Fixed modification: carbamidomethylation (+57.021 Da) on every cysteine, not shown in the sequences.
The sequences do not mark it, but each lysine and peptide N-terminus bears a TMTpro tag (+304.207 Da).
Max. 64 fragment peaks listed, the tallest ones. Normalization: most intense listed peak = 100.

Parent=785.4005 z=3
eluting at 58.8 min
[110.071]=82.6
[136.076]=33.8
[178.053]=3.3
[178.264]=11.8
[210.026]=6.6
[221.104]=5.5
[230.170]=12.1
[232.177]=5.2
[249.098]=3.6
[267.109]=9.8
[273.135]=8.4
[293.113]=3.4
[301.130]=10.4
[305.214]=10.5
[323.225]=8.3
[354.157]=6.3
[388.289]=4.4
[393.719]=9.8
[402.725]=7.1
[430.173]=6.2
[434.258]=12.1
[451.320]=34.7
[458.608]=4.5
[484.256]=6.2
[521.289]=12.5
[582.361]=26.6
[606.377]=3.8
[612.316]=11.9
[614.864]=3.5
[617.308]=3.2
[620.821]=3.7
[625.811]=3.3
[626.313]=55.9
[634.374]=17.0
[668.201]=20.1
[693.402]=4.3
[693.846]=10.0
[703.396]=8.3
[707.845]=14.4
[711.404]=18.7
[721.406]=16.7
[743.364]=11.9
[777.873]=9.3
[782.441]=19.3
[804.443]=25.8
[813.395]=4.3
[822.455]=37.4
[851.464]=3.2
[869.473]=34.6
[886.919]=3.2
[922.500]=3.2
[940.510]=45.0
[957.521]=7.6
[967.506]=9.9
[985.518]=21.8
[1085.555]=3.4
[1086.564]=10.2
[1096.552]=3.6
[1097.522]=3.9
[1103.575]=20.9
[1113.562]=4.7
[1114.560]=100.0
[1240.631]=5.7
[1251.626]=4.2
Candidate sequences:
  ESLSTYEHYASAEMK | 0.99
Backbone bonds with an ion: 14 of 14
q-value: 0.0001
Source protein: Titin (Ttn, A2ASS6)
Protein's organism: Mus musculus
Observed mass: 2353.180 Da
Order not shown by the fragments: none
Marked peaks: 110.071 Imm-H, 136.076 Imm-Y, 249.098 internal-EH-H2O, 267.109 internal-EH, 273.135 internal-HY-CO, 293.113 internal-YE, 301.130 internal-HY, 305.214 whole tag, 430.173 internal-YEH, 434.258 b1+, 451.320 y1+, 521.289 b2+, 582.361 y2+, 606.377 a3+, 617.308 b8-H2O++, 620.821 y8++, 626.313 b8++, 634.374 b3+, 703.396 b4-H2O+, 707.845 b9++, 711.404 y3+, 721.406 b4+, 743.364 b10++, 777.873 b11-H2O++, 782.441 y4+, 804.443 b5-H2O+, 813.395 b12-H2O++, 822.455 b5+, 851.464 y5-H2O+, 869.473 y5+, 886.919 b13++, 922.500 y6-H2O+, 940.510 y6+, 957.521 a6+, 967.506 b6-H2O+, 985.518 b6+, 1085.555 y7-H2O+, 1086.564 a7+, 1096.552 b7-H2O+, 1103.575 y7+, 1114.560 b7+, 1240.631 y8+, 1251.626 b8+

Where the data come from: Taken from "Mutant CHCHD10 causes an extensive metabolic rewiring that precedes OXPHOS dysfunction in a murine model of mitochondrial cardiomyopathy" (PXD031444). Species sampled: Mus musculus. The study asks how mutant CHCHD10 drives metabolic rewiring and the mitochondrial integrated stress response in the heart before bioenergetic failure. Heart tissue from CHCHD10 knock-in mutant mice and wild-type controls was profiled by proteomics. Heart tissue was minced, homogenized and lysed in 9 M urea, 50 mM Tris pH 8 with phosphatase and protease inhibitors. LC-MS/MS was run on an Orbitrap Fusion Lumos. Experimental condition: material: heart. Digestion of the proteins employed trypsin. Instrument: Orbitrap Fusion Lumos, HCD.